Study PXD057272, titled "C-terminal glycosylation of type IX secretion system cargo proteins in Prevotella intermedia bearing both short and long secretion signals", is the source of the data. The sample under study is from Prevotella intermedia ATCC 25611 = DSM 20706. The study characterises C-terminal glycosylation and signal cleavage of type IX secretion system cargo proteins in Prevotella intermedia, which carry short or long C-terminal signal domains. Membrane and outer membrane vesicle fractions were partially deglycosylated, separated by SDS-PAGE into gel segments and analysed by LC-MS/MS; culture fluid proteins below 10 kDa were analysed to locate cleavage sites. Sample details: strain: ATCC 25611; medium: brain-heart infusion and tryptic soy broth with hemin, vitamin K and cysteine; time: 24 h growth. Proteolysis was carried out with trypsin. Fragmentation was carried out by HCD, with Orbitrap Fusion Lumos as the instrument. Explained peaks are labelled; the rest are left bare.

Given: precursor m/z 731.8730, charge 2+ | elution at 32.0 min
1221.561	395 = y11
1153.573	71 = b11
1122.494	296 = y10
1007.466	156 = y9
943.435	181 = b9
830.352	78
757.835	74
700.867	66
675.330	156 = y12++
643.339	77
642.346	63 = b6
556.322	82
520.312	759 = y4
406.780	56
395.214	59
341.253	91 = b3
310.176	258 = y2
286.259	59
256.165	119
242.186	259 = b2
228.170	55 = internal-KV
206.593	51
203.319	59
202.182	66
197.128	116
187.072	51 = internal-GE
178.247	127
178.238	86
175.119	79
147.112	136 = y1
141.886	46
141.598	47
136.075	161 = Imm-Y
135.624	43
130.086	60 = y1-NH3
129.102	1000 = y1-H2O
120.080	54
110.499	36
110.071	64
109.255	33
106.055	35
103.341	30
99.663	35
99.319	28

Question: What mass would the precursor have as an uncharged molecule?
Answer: Neutral mass = 2 × (m/z − 1.00728) = 1461.731 Da.

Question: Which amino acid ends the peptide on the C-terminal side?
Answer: Lysine, K.

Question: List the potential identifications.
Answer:
#1 IKVN[Deamidated]GEDADPLYK - 0.99